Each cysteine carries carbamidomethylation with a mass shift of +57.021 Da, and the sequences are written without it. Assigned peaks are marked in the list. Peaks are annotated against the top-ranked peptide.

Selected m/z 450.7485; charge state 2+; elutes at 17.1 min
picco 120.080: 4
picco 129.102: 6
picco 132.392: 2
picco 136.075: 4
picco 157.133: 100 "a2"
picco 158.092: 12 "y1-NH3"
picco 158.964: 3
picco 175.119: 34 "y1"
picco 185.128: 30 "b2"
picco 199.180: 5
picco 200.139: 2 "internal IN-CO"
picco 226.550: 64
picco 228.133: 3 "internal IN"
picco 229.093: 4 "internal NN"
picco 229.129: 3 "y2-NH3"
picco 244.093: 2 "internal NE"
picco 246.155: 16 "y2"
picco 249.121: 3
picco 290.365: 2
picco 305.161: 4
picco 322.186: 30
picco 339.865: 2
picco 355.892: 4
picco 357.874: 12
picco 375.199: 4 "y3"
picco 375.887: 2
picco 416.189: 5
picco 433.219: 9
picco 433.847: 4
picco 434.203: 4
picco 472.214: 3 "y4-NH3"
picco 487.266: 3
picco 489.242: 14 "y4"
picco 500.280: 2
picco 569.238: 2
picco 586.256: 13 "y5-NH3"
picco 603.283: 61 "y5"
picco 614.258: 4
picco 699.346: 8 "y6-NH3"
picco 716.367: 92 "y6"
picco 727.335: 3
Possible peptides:
- AIINNEAR: high, 99%
PTMs: none | Monoisotopic mass: 899.4825 Da | Intensity explained: 69% | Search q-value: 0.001 | Observed mass: 899.482 Da | Residues whose order the peaks leave open: A1-I2

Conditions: The analysed material came from Fomitopsis pinicola. The peptides result from digestion with trypsin. MS used: Orbitrap Exploris 480.